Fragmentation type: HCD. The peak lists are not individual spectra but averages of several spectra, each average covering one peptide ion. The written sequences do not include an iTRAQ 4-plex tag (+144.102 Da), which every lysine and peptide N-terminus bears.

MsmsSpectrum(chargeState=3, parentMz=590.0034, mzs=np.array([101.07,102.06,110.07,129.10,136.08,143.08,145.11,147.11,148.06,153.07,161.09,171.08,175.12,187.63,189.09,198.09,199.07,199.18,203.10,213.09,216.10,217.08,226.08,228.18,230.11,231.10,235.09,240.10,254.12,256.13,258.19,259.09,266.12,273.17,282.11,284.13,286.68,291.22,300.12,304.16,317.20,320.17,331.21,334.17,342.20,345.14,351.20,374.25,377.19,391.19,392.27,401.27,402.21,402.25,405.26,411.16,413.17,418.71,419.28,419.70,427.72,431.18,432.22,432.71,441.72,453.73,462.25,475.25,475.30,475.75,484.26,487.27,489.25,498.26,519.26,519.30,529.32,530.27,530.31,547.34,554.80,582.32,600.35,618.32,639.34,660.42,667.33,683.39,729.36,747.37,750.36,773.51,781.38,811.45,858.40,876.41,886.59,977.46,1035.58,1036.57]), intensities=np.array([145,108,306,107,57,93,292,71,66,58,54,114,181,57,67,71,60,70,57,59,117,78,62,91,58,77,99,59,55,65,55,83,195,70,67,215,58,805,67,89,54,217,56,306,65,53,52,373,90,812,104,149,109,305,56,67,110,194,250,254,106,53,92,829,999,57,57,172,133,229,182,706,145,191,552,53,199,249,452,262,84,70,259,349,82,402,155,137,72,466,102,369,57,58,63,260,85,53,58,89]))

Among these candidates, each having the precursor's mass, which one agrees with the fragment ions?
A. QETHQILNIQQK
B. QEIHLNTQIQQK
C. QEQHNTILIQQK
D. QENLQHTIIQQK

The answer is C.

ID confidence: 0.99
Ions assigned:
* 441.72 = b6++
* 432.71 = b6-H2O++
* 391.19 = b5++
* 291.22 = y1
* 530.31 = y3-NH3
* 660.42 = y4
* 773.51 = y5
* 334.17 = b4++
* 110.07 = immonium H
* 402.25 = y2-NH3
* 145.11 = tag ion
* 547.34 = y3
* 419.28 = y2
* 530.27 = b3
* 529.32 = y3-H2O
* 498.26 = b7++
* 667.33 = b4
* 401.27 = y2-H2O
* 101.07 = immonium Q
* 489.25 = b7-H2O++
* 216.10 = NT internal
* 402.21 = b2
* 102.06 = immonium E
* 886.59 = y6
* 554.80 = b8++
* 639.34 = a4
* 198.09 = NT-H2O internal
* 273.17 = b1
* 781.38 = b5